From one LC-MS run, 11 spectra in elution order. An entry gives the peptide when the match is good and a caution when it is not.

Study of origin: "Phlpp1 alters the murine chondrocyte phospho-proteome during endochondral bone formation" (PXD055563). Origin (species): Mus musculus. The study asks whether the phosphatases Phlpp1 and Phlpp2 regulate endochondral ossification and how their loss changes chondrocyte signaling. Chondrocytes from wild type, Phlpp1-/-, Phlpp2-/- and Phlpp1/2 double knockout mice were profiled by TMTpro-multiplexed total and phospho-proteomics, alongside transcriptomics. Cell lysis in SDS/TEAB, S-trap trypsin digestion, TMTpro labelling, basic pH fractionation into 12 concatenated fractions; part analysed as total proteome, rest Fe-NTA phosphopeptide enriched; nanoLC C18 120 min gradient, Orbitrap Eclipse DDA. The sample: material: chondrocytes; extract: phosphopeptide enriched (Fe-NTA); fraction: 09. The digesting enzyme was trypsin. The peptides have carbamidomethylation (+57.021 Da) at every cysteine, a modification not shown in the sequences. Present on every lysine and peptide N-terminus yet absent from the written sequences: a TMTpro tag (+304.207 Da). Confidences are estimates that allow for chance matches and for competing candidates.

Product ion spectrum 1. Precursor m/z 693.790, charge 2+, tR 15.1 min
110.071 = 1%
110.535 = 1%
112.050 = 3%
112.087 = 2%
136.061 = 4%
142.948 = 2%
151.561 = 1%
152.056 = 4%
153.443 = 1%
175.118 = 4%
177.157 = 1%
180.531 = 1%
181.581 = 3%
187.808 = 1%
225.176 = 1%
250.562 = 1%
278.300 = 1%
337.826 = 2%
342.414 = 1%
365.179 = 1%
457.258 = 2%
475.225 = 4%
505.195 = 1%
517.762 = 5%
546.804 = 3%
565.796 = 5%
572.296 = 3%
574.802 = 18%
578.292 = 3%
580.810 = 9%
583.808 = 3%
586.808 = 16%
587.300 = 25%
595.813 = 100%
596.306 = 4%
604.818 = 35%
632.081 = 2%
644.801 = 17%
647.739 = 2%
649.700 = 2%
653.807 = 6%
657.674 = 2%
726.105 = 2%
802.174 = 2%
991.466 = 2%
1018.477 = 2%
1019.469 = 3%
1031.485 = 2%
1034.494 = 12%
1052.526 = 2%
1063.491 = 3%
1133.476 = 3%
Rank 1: unidentified

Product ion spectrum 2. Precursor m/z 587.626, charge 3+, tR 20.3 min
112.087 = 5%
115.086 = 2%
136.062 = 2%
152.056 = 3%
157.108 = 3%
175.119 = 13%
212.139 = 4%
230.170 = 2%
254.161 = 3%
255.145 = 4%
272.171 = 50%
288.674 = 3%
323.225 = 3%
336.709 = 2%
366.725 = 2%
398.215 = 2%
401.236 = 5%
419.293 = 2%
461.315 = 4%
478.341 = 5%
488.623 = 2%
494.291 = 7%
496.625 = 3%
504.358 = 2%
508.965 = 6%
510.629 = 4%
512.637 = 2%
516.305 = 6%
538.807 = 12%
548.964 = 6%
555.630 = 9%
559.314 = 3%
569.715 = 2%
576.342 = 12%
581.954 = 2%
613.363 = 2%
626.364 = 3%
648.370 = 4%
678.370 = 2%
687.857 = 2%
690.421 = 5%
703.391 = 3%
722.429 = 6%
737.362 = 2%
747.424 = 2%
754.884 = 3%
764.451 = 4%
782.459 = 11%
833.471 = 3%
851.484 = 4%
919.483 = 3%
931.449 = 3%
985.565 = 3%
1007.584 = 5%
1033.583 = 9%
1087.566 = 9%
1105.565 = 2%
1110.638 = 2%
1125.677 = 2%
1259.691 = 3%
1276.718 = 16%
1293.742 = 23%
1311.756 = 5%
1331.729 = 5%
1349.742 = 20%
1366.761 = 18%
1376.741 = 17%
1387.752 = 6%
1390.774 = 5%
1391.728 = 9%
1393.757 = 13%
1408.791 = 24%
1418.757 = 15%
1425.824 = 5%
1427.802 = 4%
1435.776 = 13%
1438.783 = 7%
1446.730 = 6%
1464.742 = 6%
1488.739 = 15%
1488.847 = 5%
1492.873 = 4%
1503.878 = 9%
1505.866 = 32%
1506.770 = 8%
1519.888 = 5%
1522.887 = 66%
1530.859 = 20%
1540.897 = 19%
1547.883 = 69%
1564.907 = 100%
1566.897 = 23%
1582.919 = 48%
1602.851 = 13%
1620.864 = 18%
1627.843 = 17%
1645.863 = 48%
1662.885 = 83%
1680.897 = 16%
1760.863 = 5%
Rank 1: none found

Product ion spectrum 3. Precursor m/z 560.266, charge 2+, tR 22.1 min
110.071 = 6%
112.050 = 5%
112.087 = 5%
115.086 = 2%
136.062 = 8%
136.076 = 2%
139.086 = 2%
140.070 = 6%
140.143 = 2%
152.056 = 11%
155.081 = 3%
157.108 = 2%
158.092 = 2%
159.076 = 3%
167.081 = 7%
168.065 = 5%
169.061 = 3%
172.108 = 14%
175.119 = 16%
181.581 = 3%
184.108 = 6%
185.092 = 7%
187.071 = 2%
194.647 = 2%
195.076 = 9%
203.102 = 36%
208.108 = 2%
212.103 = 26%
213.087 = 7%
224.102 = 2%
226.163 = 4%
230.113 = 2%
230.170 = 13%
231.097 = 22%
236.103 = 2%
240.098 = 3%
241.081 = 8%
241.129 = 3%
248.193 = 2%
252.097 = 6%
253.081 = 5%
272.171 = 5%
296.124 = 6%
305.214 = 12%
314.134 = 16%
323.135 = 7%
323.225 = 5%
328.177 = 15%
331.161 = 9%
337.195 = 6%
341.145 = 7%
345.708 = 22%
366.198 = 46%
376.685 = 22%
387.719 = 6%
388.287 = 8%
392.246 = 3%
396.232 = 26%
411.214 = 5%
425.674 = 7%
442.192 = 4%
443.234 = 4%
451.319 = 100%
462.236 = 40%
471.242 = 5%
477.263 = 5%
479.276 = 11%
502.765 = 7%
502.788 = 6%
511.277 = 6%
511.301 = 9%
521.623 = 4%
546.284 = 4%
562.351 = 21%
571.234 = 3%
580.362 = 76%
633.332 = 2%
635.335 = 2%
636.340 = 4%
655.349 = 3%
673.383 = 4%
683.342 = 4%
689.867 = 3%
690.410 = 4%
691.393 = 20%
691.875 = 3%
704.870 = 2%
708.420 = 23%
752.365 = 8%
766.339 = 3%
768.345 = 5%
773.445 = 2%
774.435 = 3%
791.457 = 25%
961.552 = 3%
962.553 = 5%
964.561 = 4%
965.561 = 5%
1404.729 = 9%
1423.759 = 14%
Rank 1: unidentified

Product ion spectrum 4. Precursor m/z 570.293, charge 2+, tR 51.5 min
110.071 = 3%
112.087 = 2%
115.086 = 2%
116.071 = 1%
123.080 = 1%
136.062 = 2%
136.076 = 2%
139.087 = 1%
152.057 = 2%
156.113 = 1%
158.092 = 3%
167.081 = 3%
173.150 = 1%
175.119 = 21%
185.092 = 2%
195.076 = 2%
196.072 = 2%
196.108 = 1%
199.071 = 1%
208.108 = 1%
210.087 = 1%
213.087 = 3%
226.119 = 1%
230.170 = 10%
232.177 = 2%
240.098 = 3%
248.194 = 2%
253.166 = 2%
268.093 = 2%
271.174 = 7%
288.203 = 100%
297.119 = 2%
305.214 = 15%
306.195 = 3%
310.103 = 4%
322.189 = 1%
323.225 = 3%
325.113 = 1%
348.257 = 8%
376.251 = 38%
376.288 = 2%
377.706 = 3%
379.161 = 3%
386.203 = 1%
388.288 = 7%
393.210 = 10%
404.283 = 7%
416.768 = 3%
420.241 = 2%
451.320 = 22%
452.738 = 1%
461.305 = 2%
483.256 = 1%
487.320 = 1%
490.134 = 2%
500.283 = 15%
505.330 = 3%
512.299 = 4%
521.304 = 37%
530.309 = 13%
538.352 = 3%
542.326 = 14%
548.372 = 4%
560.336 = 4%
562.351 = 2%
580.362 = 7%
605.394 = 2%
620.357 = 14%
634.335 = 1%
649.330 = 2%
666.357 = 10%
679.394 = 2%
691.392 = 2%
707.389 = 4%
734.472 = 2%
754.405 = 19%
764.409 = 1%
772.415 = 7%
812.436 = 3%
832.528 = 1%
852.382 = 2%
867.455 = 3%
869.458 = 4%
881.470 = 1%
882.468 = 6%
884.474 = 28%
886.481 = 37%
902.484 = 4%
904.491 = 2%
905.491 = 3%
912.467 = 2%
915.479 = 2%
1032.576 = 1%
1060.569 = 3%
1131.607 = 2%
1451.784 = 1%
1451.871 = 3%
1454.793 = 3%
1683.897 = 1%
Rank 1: APS[Phospho]PDIR
ID confidence: weak, 60%
Interpreted peaks: 175.119 is y1, 288.203 is y2, 500.283 is y4, 376.251 is b1, 852.382 is b5, 158.092 is y1-NH3, 271.174 is y2-NH3, 386.203 is y3-NH3, 483.256 is y4-NH3, 666.357 is y6-H3PO4, 542.326 is b3-H3PO4, 754.405 is b5-H3PO4, 348.257 is a1, 521.304 is parent-H3PO4 2+, 185.092 is int(PD-CO), 213.087 is int(PD), 112.087 is R-NH3 immonium, 305.214 is tag ion

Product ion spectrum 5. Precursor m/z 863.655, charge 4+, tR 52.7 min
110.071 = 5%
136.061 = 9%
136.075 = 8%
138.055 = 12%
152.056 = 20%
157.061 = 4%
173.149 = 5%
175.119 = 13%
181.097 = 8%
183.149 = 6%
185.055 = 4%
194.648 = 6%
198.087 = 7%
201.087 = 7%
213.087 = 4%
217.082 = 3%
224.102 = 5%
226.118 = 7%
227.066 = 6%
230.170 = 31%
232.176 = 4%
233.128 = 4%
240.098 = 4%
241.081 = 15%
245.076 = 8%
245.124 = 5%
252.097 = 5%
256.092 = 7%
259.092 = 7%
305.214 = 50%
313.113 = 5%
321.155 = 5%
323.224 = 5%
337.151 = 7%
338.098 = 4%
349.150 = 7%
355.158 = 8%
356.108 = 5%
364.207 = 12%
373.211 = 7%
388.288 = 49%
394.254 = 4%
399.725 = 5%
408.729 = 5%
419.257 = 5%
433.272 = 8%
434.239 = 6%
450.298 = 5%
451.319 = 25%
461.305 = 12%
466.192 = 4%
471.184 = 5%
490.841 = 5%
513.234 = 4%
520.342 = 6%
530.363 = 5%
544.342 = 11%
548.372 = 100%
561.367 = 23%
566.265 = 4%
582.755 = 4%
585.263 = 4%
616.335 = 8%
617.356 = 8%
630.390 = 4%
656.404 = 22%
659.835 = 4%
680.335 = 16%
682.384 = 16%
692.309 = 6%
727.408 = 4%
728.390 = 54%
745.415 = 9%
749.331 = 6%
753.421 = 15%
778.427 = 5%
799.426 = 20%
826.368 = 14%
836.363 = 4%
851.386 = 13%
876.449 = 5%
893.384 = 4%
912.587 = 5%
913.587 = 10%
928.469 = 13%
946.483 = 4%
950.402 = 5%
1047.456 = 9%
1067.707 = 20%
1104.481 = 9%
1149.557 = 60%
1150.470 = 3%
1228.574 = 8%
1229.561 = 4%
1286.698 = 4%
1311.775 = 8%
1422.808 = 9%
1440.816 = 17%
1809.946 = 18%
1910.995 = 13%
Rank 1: unknown

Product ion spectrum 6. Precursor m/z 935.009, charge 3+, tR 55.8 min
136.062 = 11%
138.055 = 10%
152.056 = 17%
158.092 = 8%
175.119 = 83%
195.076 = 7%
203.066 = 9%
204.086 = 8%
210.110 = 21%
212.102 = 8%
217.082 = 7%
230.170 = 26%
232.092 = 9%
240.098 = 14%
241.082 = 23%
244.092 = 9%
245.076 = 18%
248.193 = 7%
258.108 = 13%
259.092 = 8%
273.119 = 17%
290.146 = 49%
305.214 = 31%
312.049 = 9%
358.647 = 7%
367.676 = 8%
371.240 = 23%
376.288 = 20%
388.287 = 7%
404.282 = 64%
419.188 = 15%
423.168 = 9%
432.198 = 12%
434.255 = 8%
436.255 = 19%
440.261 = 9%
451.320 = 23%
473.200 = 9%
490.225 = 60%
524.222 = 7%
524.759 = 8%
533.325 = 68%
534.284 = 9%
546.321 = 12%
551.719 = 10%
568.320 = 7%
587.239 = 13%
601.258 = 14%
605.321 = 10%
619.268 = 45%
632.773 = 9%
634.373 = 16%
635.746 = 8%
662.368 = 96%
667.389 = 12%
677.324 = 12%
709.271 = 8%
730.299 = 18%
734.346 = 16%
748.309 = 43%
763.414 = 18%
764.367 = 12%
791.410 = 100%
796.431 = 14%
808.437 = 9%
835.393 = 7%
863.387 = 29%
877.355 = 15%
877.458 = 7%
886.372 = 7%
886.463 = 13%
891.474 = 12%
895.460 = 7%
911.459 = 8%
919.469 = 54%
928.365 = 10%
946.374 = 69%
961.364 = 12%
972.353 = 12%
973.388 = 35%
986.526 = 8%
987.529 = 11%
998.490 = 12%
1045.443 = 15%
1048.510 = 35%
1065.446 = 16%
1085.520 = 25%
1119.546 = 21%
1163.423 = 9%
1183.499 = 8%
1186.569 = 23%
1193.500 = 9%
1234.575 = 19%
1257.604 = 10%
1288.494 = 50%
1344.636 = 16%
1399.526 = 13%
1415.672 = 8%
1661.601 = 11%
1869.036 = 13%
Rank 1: no reliable match

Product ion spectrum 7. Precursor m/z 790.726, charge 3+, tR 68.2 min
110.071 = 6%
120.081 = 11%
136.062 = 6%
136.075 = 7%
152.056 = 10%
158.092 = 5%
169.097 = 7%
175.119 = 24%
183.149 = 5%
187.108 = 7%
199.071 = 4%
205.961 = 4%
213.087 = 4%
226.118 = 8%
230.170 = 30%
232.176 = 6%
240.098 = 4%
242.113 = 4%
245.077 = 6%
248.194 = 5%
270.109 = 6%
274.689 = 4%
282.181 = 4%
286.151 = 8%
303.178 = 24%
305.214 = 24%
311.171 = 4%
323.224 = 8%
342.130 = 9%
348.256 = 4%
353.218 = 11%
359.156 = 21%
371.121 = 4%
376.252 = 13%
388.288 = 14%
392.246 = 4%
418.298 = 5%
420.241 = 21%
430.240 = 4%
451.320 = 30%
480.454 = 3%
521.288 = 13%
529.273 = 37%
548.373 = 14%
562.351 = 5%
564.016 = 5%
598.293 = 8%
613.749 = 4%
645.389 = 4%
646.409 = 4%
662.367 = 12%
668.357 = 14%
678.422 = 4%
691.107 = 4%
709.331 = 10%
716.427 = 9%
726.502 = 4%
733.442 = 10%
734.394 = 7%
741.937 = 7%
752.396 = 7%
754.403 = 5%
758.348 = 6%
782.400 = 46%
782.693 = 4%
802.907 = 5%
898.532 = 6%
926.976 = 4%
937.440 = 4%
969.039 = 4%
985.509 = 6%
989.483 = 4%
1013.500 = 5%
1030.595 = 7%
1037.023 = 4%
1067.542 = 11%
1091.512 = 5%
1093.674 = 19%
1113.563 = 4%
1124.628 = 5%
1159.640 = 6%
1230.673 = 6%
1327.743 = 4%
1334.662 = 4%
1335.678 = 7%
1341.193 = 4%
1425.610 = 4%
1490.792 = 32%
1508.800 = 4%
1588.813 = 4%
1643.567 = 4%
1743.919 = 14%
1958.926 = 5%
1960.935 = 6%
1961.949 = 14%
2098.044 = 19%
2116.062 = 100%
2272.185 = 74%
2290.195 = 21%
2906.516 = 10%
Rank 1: DTFNPYAEKS[Phospho]PEQR
ID confidence: very strong, 99%
Modifications: phosphorylation on S10
Formula: C89[13C]14H159N22[15N]4O35P
Species: Mus musculus
Interpreted peaks: 175.119 is y1, 303.178 is y2, 529.273 is y4, 420.241 is b1, 521.288 is b2, 668.357 is b3, 782.400 is b4, 1113.563 is b7, 158.092 is y1-NH3, 286.151 is y2-NH3, 598.293 is y5-H3PO4, 1030.595 is y6-H3PO4, 1159.640 is y7-H3PO4, 1230.673 is y8-H3PO4, 1490.792 is y10-H3PO4, 926.976 is y13-H3PO4 2+, 1743.919 is b10-H3PO4, 985.509 is b12-H3PO4 2+, 392.246 is a1, 754.403 is a4, 120.081 is F immonium, 136.075 is Y immonium, 305.214 is tag ion

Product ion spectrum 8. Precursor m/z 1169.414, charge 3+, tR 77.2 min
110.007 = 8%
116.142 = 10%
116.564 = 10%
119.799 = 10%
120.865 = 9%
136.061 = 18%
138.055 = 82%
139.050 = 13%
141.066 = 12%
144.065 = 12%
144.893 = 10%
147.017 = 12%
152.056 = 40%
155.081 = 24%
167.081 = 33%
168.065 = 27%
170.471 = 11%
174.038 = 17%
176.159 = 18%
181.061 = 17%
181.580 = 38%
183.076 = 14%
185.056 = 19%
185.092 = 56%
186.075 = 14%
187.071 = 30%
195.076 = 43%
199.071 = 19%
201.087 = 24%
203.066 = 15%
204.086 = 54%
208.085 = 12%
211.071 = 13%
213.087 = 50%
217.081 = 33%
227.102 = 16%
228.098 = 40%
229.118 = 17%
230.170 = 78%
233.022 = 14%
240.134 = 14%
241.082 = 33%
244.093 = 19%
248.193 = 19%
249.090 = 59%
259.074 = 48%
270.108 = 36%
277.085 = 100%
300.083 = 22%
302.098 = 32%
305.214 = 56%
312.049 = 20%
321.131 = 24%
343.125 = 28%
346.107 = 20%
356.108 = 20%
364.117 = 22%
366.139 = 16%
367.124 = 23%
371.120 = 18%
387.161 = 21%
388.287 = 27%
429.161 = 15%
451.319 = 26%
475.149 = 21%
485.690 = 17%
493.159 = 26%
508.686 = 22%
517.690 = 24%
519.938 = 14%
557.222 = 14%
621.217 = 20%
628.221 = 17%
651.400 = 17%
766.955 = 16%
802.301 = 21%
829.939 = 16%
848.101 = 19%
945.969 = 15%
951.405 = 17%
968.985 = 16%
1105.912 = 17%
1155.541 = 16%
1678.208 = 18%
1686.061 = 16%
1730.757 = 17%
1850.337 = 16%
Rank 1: not identified

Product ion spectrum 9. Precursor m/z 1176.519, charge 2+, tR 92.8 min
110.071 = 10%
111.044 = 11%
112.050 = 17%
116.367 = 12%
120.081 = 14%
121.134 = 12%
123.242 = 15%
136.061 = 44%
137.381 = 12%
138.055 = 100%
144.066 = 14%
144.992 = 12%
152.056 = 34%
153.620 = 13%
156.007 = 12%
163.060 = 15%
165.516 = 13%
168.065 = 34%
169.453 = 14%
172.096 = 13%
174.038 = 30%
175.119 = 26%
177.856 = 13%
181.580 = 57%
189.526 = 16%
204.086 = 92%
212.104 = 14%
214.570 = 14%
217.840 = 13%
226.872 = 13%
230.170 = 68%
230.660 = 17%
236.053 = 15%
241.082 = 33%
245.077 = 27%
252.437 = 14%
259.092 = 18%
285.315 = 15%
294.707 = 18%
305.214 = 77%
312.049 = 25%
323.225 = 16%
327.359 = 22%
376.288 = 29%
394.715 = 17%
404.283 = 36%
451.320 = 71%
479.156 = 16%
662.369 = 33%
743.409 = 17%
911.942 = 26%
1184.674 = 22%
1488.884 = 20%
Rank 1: unassigned

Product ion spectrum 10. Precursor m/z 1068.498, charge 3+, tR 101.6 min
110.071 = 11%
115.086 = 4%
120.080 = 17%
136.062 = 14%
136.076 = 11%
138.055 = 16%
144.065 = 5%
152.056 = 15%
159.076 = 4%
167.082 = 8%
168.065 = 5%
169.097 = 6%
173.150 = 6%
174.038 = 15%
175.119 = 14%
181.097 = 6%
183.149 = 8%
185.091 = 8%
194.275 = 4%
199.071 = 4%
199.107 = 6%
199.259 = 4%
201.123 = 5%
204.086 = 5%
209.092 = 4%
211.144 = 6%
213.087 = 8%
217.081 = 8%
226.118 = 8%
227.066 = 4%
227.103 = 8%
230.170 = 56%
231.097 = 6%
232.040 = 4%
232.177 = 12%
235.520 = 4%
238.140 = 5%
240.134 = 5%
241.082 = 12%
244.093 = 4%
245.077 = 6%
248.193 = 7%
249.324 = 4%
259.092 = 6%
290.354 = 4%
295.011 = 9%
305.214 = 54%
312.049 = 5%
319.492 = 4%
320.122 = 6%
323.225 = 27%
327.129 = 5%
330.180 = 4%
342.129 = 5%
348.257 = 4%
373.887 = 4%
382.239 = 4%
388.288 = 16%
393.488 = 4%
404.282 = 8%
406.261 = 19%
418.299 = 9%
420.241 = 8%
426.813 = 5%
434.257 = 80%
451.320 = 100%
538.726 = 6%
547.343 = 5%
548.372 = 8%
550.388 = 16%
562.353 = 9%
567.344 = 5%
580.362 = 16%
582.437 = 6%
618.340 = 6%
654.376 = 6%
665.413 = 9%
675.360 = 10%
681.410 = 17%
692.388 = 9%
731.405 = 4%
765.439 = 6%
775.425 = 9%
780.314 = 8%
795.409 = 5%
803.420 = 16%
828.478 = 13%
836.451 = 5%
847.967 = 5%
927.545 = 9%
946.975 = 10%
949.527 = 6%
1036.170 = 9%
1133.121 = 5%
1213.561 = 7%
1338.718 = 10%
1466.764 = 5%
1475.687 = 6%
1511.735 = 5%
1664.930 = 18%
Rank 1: no reliable match

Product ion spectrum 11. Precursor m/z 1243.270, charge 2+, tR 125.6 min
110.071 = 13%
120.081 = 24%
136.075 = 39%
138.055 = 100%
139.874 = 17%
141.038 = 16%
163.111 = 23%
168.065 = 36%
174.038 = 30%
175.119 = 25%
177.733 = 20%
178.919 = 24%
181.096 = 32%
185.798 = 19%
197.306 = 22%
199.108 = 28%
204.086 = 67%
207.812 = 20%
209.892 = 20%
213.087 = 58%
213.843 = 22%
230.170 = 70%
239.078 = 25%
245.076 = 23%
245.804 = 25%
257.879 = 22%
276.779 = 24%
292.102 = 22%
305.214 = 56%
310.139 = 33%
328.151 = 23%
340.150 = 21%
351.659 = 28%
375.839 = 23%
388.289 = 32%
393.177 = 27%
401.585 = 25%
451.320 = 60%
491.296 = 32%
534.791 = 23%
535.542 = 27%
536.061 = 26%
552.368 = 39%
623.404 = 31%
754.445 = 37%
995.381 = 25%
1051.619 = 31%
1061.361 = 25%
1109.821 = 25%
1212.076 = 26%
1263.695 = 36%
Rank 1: no reliable match